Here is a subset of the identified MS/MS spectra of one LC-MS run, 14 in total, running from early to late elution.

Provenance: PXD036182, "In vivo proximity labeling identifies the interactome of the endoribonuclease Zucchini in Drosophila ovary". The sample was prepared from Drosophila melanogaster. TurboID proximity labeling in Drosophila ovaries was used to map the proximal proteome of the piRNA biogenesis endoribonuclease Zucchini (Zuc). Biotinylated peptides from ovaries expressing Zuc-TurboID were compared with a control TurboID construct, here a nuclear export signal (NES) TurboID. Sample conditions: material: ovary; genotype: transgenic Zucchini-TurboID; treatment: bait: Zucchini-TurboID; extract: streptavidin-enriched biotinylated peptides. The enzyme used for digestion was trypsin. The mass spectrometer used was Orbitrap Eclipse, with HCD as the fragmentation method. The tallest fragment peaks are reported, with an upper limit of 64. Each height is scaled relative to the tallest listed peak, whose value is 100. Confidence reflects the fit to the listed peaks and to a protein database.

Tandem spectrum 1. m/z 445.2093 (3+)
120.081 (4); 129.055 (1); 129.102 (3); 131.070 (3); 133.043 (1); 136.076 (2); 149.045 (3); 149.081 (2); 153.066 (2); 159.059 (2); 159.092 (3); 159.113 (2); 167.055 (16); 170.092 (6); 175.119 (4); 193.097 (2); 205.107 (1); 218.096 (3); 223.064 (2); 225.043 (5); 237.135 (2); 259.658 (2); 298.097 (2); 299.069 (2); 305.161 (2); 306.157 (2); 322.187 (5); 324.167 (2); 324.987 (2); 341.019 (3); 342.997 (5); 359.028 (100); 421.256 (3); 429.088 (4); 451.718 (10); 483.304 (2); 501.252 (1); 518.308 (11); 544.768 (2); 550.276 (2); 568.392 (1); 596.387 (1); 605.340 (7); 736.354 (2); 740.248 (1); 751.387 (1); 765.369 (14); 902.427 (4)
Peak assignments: 120.081 = immonium F | 133.043 = immonium C(cam) | 175.119 = y1 | 218.096 = a2 | 259.658 = y4++ | 305.161 = y2-NH3 | 306.157 = int. SVH-H2O | 322.187 = y2 | 324.167 = int. SVH | 421.256 = y3 | 451.718 = y7++ | 501.252 = y8++ | 518.308 = y4 | 544.768 = y9++ | 605.340 = y5 | 765.369 = y6 | 902.427 = y7
Candidates:
1. NMSVHC[Carbamidomethyl]SPVFR, 0.99
Mass error: -0.5 ppm | Order not shown by the fragments: N1-M2
Probable second peptide in the scan: RAVVGIWSC[Carbamidomethyl]KR, 3+, precursor 444.58. Ions: 483.304 = b5 | 550.276 = y4 | 596.387 = b6 | 736.354 = y5

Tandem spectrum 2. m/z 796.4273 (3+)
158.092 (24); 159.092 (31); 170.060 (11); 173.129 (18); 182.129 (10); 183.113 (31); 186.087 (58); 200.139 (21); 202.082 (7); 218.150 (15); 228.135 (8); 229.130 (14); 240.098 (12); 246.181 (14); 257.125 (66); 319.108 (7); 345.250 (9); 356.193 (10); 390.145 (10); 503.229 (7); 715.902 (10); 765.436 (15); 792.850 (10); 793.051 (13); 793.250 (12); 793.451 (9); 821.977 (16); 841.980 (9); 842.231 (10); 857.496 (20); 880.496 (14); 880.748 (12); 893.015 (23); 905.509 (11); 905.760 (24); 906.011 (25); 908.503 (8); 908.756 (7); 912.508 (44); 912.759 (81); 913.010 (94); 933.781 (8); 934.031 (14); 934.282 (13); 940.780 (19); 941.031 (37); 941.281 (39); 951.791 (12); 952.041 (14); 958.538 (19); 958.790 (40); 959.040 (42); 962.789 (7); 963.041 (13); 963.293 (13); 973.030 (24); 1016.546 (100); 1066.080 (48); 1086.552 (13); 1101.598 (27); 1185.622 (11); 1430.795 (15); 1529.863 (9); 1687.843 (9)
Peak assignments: 158.092 = a2 | 173.129 = y3++ | 186.087 = b2 | 229.130 = a3 | 240.098 = b3-NH3 | 246.181 = y2 | 257.125 = b3 | 319.108 = int. SC[Carbamidomethyl]A | 345.250 = y3 | 356.193 = b4 | 390.145 = int. SC[Carbamidomethyl]AA | 715.902 = y14++ | 765.436 = y15++ | 821.977 = y16++ | 857.496 = y17++ | 893.015 = y18++ | 973.030 = y19++ | 1016.546 = y20++ | 1066.080 = y21++ | 1101.598 = y22++ | 1430.795 = y14 | 1529.863 = y15
Candidates:
1. NAAVSC[Carbamidomethyl]AALVSSLRLANTAGDVVK, 0.90
Mass error: -1.6 ppm | Order not shown by the fragments: N1-A2, S11-D21, V23-K24

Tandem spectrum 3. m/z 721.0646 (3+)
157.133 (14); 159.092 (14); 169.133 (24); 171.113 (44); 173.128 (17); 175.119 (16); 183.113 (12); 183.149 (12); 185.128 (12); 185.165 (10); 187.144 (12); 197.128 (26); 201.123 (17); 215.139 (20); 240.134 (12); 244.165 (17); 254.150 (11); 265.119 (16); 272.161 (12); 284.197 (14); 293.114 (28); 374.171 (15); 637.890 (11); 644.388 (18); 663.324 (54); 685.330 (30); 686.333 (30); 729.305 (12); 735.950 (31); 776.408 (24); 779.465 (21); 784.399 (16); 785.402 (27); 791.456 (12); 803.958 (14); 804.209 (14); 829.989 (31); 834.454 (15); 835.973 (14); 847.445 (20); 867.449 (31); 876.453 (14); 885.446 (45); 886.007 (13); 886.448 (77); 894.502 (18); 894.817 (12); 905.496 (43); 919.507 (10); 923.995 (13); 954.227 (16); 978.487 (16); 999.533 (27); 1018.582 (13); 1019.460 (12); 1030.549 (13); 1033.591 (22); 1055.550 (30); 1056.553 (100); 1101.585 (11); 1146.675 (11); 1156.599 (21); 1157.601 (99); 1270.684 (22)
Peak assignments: 159.092 = immonium W | 175.119 = y1 | 183.113 = a2 | 374.171 = b3 | 637.890 = y10++ | 644.388 = y5 | 735.950 = y12++ | 779.465 = y13++ | 791.456 = y6 | 829.989 = y14++ | 894.502 = y15++ | 905.496 = y7 | 1033.591 = y8 | 1146.675 = y9
Candidates:
1. [Gln->pyro-Glu]-QVYETSPVKIKNFGIWLR, 0.99
Mass error: -0.6 ppm | Order not shown by the fragments: Q1-Y3, P7-V8, G14-L17
Probable second peptide in the scan: VALTGLTVAEYFR, 2+, precursor 720.40. Ions: 171.113 = b2 | 284.197 = b3 | 685.330 = y5 | 784.399 = y6 | 885.446 = y7 | 1055.550 = y9 | 1156.599 = y10

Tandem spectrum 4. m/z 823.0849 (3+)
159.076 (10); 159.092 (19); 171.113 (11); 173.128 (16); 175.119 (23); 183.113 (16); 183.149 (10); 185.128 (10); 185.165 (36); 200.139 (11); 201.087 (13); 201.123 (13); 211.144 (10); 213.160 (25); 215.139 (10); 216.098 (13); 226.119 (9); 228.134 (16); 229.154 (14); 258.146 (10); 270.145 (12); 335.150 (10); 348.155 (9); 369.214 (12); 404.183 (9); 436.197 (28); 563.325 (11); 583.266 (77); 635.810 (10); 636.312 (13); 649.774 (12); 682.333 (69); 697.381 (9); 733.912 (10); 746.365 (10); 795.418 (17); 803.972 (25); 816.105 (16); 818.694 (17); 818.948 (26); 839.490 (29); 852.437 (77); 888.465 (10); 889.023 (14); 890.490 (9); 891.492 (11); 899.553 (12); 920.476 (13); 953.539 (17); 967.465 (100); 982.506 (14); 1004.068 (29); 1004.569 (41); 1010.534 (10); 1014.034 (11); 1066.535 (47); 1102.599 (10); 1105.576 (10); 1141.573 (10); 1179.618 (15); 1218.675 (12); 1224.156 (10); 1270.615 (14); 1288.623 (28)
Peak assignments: 159.076 = int. GT | 171.113 = int. LG | 173.128 = int. IS-CO | 175.119 = y1 | 183.113 = int. IS-H2O | 185.165 = a2 | 201.123 = int. IS | 213.160 = b2 | 216.098 = int. GGT | 228.134 = int. LGG | 258.146 = int. SLG | 335.150 = y2 | 369.214 = b4-H2O | 436.197 = y3 | 583.266 = y4 | 682.333 = y5 | 697.381 = b8-H2O | 795.418 = y6 | 852.437 = y7 | 967.465 = y8 | 1066.535 = y9 | 1141.573 = b12-H2O | 1179.618 = y10 | 1270.615 = b13-H2O | 1288.623 = b13
Candidates:
1. VISSLGGTVEDTELVDGLVFTC[Carbamidomethyl]R, 0.99
Mass error: +0.7 ppm | Order not shown by the fragments: V1-I2, S3-E13

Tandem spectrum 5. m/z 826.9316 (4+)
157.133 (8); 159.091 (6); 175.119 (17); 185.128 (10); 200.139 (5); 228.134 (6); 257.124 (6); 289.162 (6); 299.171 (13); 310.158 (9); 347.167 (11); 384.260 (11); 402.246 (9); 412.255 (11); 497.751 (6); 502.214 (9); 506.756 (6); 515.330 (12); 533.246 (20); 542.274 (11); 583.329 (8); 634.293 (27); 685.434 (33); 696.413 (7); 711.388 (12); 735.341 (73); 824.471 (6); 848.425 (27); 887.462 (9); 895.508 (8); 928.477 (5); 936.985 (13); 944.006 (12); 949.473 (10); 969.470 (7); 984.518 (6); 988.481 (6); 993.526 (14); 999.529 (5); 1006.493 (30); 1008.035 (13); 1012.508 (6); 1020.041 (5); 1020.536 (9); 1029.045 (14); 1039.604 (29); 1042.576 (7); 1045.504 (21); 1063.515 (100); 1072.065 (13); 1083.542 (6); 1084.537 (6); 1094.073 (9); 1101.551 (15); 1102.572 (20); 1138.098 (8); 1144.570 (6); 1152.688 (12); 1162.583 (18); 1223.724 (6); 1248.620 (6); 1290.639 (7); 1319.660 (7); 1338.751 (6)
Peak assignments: 157.133 = a2 | 159.091 = immonium W | 175.119 = y1 | 185.128 = b2 | 200.139 = int. NI-CO | 228.134 = int. NI | 257.124 = int. QQ | 299.171 = b4 | 347.167 = y3 | 384.260 = a5 | 412.255 = b5 | 533.246 = y4 | 634.293 = y5 | 735.341 = y6 | 848.425 = y7 | 887.462 = b18++ | 928.477 = y17-NH3++ | 936.985 = y17++ | 944.006 = b19++ | 949.473 = y8 | 984.518 = y18-H2O++ | 988.481 = y9-H2O | 993.526 = y18++ | 999.529 = b20-NH3++ | 1006.493 = y9 | 1008.035 = b20++ | 1012.508 = b11-H2O | 1020.041 = y19-H2O++ | 1020.536 = y19-NH3++ | 1029.045 = y19++ | 1045.504 = y10-H2O | 1063.515 = y10 | 1072.065 = b21++ | 1083.542 = b12-H2O | 1084.537 = b12-H2O isotope | 1094.073 = y20-NH3++ | 1101.551 = b12 | 1102.572 = y20++ | 1138.098 = y21++ | 1144.570 = y11-H2O | 1162.583 = y11 | 1248.620 = b13 | 1290.639 = y12 | 1319.660 = b14
Candidates:
1. LAGGLSTQNSTAFAIARNIQQVGGTLTTWGDR, 0.99
Mass error: +0.4 ppm | Order not shown by the fragments: L1-A2, S6-T11, A16-N18, G30-D31

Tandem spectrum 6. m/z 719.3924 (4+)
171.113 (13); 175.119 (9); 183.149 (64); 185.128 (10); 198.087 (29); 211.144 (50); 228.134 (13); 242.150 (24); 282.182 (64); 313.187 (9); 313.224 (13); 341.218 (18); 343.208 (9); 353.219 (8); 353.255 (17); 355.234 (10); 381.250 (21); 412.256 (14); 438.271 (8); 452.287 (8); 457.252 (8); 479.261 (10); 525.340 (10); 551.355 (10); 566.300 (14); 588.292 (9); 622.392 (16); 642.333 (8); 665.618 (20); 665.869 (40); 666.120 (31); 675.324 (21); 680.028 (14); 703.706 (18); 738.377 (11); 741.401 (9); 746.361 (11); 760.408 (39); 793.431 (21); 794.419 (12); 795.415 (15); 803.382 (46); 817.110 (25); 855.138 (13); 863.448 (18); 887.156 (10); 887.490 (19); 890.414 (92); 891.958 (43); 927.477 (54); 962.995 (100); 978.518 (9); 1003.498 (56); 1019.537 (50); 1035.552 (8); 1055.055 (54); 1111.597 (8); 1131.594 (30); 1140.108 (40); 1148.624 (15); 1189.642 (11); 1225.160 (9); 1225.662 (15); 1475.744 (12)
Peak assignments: 171.113 = int. AV | 175.119 = y1 | 183.149 = int. PL-CO | 185.128 = int. LA | 198.087 = b3-H2O | 211.144 = int. PL | 228.134 = int. AVG | 242.150 = int. GLA | 282.182 = int. APL | 313.187 = int. IAAG | 313.224 = int. AIK | 341.218 = int. LAVG | 343.208 = y3 | 353.219 = int. APLA | 355.234 = int. GLAI | 381.250 = int. PLAV | 438.271 = int. PLAVG | 457.252 = y4 | 479.261 = b6-H2O | 551.355 = int. PLAVGL | 566.300 = y11++ | 588.292 = y5 | 642.333 = y19+++ | 665.618 = y27++++ | 665.869 = y27++++ isotope | 666.120 = y27++++ 2nd isotope | 675.324 = y6 | 680.028 = y20+++ | 703.706 = y21+++ | 738.377 = y14++ | 741.401 = y22+++ | 746.361 = y7 | 760.408 = y23+++ | 793.431 = y24+++ | 803.382 = y8 | 817.110 = y25+++ | 863.448 = y16++ | 887.156 = y27+++ | 887.490 = y27+++ isotope | 890.414 = y9 | 891.958 = y17++ | 927.477 = y18++ | 962.995 = y19++ | 1003.498 = y10 | 1019.537 = y20++ | 1055.055 = y21++ | 1111.597 = y22++ | 1131.594 = y11 | 1140.108 = y23++ | 1189.642 = y24++ | 1225.160 = y25++ | 1225.662 = y25++ isotope | 1475.744 = y14
Candidates:
1. GSAPLAVGLAIAAGHLC[Carbamidomethyl]AIKLSGASMNPAR, 0.99
Mass error: +1.3 ppm | Order not shown by the fragments: G1-A3, P4-L5, H15-L16, C17-I19, P28-A29

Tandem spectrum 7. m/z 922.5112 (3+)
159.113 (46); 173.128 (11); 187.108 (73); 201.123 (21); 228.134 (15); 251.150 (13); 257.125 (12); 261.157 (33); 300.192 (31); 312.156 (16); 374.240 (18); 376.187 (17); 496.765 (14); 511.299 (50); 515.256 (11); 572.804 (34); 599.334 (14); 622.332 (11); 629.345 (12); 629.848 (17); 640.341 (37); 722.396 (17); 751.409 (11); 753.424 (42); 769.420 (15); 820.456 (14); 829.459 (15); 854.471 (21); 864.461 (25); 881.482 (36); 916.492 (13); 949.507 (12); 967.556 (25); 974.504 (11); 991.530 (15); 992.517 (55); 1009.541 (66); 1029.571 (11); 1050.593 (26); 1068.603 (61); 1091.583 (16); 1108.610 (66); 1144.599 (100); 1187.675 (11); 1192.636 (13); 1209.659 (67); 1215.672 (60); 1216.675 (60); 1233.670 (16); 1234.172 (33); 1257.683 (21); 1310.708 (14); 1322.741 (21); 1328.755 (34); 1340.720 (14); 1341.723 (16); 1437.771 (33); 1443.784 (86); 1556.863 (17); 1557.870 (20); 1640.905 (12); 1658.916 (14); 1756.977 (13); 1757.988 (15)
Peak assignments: 159.113 = a2 | 173.128 = int. TV-CO | 187.108 = b2 | 201.123 = int. TV | 228.134 = int. VQ | 251.150 = int. HL | 257.125 = int. QQ | 261.157 = y2 | 300.192 = b3 | 374.240 = y3 | 376.187 = int. FLD | 496.765 = y8-NH3++ | 511.299 = y4 | 599.334 = b11-H2O++ | 622.332 = y5-H2O | 640.341 = y5 | 722.396 = b13++ | 753.424 = y6 | 820.456 = b15-H2O++ | 829.459 = b15++ | 854.471 = b8 | 864.461 = y7-NH3 | 881.482 = y7 | 967.556 = b9 | 991.530 = y8-H2O | 992.517 = y8-NH3 | 1009.541 = y8 | 1050.593 = b10-H2O | 1068.603 = b10 | 1091.583 = y9-NH3 | 1108.610 = y9 | 1187.675 = a11 | 1192.636 = y10-NH3 | 1209.659 = y10 | 1215.672 = b11 | 1216.675 = b11 isotope | 1233.670 = y21++ | 1234.172 = y21++ isotope | 1322.741 = y11 | 1328.755 = b12 | 1437.771 = y12 | 1443.784 = b13 | 1556.863 = b14 | 1557.870 = b14 isotope | 1756.977 = b16 | 1757.988 = b16 isotope
Candidates:
1. SVIPVRSDLTFLDLTVQQIEHLNK, 0.99
Mass error: -0.2 ppm | Order not shown by the fragments: S1-V2, P4-D8, N23-K24

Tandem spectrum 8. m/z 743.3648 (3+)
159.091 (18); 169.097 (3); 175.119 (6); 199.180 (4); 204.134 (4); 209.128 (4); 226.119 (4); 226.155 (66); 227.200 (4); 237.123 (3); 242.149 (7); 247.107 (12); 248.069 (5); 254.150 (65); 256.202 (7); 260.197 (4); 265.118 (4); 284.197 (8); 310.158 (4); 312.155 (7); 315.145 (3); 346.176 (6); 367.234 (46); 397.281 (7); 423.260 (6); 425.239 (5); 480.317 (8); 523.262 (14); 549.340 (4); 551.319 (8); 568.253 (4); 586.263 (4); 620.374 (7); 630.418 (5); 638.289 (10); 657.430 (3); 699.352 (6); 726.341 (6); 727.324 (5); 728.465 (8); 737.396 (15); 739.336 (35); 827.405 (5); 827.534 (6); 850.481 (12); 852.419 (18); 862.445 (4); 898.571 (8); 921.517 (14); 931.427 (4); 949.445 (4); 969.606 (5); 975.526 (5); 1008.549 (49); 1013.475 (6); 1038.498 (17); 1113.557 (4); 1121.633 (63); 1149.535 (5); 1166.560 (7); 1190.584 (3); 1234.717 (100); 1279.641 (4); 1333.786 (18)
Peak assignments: 159.091 = immonium W | 175.119 = y1 | 226.119 = int. PAG | 237.123 = a2 | 247.107 = b2-H2O | 265.118 = b2 | 346.176 = b3-H2O | 523.262 = y4 | 586.263 = int. PAGC[Carbamidomethyl]TV | 638.289 = y5 | 739.336 = y6 | 852.419 = y7 | 931.427 = b9-H2O | 949.445 = b9 | 1038.498 = y8 | 1149.535 = y9-NH3 | 1166.560 = y9 | 1190.584 = b11 | 1279.641 = y10
Candidates:
1. YTVPAGC[Carbamidomethyl]TVIQWITDFSNR, 0.99
Mass error: -0.3 ppm | Order not shown by the fragments: Y1-T2, V3-V9, F16-N18

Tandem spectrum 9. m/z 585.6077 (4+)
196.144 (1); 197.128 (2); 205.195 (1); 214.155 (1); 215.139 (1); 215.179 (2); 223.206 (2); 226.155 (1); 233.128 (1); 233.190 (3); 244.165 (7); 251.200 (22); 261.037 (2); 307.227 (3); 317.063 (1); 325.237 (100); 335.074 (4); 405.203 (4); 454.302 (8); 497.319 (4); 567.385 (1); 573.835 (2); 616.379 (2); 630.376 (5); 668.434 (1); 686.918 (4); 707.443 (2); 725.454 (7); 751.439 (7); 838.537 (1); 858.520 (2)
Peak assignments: 226.155 = y2-H2O | 244.165 = y2 | 454.302 = y4 | 567.385 = y5 | 573.835 = b10++ | 630.376 = b11++ | 668.434 = y6 | 686.918 = b12++ | 707.443 = y7-H2O | 725.454 = y7 | 751.439 = b13++ | 838.537 = y8
Candidates:
1. KSTAQVVLRYLIEIGTIPLPK, 0.90
Mass error: +1.2 ppm | Order not shown by the fragments: K1-Y10, P18-L19, P20-K21

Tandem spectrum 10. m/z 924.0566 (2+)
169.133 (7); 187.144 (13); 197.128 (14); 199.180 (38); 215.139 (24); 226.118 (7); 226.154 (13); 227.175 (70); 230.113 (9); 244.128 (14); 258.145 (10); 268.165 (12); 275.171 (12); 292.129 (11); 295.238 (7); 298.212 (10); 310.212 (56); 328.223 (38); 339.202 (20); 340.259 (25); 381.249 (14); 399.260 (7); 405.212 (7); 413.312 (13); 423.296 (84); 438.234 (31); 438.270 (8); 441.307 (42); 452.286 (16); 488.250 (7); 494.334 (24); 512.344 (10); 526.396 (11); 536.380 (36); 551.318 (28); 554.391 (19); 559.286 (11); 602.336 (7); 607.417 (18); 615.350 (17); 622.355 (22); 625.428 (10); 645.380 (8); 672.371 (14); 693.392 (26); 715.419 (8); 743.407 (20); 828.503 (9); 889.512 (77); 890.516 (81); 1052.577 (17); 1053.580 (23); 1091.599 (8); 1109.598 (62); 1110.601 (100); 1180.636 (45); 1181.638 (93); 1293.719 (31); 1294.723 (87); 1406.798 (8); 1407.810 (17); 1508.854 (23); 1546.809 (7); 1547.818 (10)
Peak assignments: 169.133 = int. PV-CO | 187.144 = int. LT-CO | 197.128 = int. PV | 199.180 = a2 | 215.139 = int. LT | 227.175 = b2 | 258.145 = y2-NH3 | 268.165 = int. PVA | 275.171 = y2 | 292.129 = int. YQ | 298.212 = int. ILA | 310.212 = int. LLT-H2O | 328.223 = int. LLT | 339.202 = int. PVAA | 340.259 = b3 | 399.260 = int. TILA | 405.212 = int. LYQ | 413.312 = a4 | 423.296 = b4-H2O | 438.234 = y3 | 441.307 = b4 | 452.286 = int. PVAAL | 526.396 = a5 | 536.380 = b5-H2O | 551.318 = y4 | 554.391 = b5 | 615.350 = int. PVAALY | 622.355 = y5 | 693.392 = y6 | 889.512 = y8 | 890.516 = y8 isotope | 1052.577 = y9 | 1109.598 = y10 | 1180.636 = y11 | 1293.719 = y12 | 1406.798 = y13
Candidates:
1. LLLTILAGYPVAALYQK, 0.99
Mass error: +1.0 ppm | Order not shown by the fragments: P10-V11, Q16-K17

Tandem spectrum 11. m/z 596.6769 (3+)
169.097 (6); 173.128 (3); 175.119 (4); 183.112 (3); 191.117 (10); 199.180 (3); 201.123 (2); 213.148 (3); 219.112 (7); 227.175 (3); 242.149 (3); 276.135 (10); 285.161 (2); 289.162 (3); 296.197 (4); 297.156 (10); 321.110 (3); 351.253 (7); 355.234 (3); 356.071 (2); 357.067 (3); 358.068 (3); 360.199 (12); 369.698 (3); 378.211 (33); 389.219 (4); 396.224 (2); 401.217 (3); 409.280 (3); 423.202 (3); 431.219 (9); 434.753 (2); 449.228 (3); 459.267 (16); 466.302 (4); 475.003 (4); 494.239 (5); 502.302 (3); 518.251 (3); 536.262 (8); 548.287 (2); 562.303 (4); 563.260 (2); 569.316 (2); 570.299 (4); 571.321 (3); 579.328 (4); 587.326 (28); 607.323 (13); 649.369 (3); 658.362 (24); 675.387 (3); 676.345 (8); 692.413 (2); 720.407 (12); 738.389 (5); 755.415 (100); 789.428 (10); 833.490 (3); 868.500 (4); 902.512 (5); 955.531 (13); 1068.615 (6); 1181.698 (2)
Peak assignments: 169.097 = int. PA | 173.128 = int. IS-CO | 175.119 = y1 | 183.112 = int. IS-H2O | 191.117 = a2 | 199.180 = int. LL-CO | 201.123 = int. IS | 219.112 = b2 | 227.175 = int. LL | 242.149 = int. QL | 276.135 = int. FQ | 289.162 = y2 | 297.156 = int. PAQ | 355.234 = int. QLL | 360.199 = y3 | 369.698 = y7-NH3++ | 378.211 = y7++ | 389.219 = int. FQL | 396.224 = int. PAQV | 423.202 = int. FFQ | 434.753 = y8++ | 459.267 = y4 | 494.239 = b4 | 502.302 = int. FQLL | 570.299 = y5-NH3 | 579.328 = a5 | 587.326 = y5 | 607.323 = b5 | 658.362 = y6 | 692.413 = a6 | 720.407 = b6 | 738.389 = y7-NH3 | 755.415 = y7 | 833.490 = b7 | 868.500 = y8 | 902.512 = b8-H2O | 955.531 = y9 | 1068.615 = y10 | 1181.698 = y11
Candidates:
1. AFFQLLISLPAQVANR, 0.99
Mass error: -0.3 ppm | Order not shown by the fragments: A1-F2, F3-Q4

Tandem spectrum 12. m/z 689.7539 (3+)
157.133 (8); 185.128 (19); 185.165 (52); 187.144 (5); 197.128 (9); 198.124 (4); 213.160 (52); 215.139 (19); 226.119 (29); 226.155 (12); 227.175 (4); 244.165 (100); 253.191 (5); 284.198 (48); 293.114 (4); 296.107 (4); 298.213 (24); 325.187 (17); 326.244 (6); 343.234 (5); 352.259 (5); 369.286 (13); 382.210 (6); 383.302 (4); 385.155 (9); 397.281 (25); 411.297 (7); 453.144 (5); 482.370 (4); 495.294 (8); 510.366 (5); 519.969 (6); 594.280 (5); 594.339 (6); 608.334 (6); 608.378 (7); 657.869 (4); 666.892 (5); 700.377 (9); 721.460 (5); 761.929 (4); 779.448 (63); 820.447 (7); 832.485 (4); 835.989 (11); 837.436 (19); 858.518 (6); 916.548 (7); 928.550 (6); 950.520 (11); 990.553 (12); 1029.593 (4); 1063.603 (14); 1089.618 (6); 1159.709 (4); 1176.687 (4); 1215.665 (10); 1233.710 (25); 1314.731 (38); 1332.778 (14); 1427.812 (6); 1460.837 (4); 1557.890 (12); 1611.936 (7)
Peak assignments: 157.133 = int. LA-CO | 185.128 = int. LA | 185.165 = a2 | 197.128 = int. VP | 198.124 = int. PQ-CO | 213.160 = b2 | 226.119 = int. PQ | 226.155 = y2-H2O | 227.175 = int. LL | 244.165 = y2 | 284.198 = b3 | 298.213 = int. LAL | 325.187 = int. PQV | 343.234 = y3 | 369.286 = a4 | 382.210 = int. PQVG | 397.281 = b4 | 411.297 = int. LALL | 482.370 = a5 | 495.294 = int. PQVGI | 510.366 = b5 | 608.378 = int. PQVGIL | 666.892 = y12++ | 700.377 = y6 | 779.448 = y14++ | 835.989 = y15++ | 837.436 = y7 | 950.520 = y8 | 1063.603 = y9 | 1176.687 = y10 | 1233.710 = y11 | 1332.778 = y12 | 1460.837 = y13 | 1557.890 = y14
Candidates:
1. VLALLPQVGILLHGNWVPK, 0.99
Mass error: -0.3 ppm | Order not shown by the fragments: V1-L2, G14-W16, P18-K19

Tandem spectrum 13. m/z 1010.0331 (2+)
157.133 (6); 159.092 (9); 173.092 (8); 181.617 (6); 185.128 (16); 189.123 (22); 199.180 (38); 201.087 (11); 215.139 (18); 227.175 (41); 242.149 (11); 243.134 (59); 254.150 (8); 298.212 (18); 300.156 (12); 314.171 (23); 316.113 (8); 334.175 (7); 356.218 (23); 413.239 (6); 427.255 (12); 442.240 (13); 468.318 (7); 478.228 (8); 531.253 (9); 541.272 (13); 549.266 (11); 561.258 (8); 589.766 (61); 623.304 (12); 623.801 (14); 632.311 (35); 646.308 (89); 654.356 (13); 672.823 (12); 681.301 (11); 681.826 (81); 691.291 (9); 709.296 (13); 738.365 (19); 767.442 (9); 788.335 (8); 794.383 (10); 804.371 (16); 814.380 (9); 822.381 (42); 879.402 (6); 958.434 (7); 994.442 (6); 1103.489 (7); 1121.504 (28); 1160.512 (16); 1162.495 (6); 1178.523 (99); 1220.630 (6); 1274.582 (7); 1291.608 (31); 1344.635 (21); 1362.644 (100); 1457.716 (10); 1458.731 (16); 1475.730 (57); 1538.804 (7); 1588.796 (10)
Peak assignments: 157.133 = int. IA-CO | 173.092 = int. EA-CO | 185.128 = int. IA | 189.123 = y2 | 199.180 = int. LL-CO | 201.087 = int. EA | 215.139 = int. LE-CO | 227.175 = int. LL | 242.149 = int. GIA | 243.134 = int. LE | 298.212 = int. IAL | 300.156 = y3-H2O | 314.171 = int. LEA | 334.175 = b3 | 356.218 = int. LLE | 413.239 = y4-H2O | 427.255 = int. LLEA | 478.228 = b5 | 531.253 = b6-H2O | 549.266 = b6 | 681.301 = a7 | 691.291 = b7-H2O | 709.296 = b7 | 794.383 = a8 | 804.371 = b8-H2O | 822.381 = b8 | 879.402 = b9 | 1103.489 = b12-H2O | 1121.504 = b12 | 1160.512 = b13-H2O | 1178.523 = b13 | 1274.582 = b14-NH3 | 1291.608 = b14 | 1344.635 = b15-H2O | 1362.644 = b15 | 1457.716 = b16-H2O | 1458.731 = b16-H2O isotope | 1475.730 = b16
Candidates:
1. YGIGSAC[Carbamidomethyl]IGGGQGIALLLEAV, 0.99
Mass error: +0.5 ppm | Order not shown by the fragments: Y1-I3, G4-S5, G10-Q12, L17-E19, A20-V21

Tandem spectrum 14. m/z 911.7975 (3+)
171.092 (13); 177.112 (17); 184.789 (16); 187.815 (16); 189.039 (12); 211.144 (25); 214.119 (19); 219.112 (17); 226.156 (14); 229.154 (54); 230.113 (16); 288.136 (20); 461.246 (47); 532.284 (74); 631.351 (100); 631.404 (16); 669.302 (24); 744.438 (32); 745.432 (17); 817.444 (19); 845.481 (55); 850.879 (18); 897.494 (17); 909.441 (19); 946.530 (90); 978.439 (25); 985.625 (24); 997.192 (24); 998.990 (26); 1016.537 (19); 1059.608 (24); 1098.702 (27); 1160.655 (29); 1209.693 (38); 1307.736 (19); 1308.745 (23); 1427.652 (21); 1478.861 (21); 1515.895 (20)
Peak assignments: 211.144 = int. PL | 219.112 = b2 | 461.246 = y4 | 532.284 = y5 | 631.351 = y6 | 744.438 = y7 | 845.481 = y8 | 946.530 = y9 | 978.439 = b9-NH3 | 1059.608 = y10 | 1160.655 = y11 | 1307.736 = y12 | 1308.745 = y12 isotope
Candidates:
1. FAYNTGPLMGMATAFTLTTLVATNAR, 0.90
Mass error: +1.5 ppm | Order not shown by the fragments: F1-A2, Y3-A14, T23-R26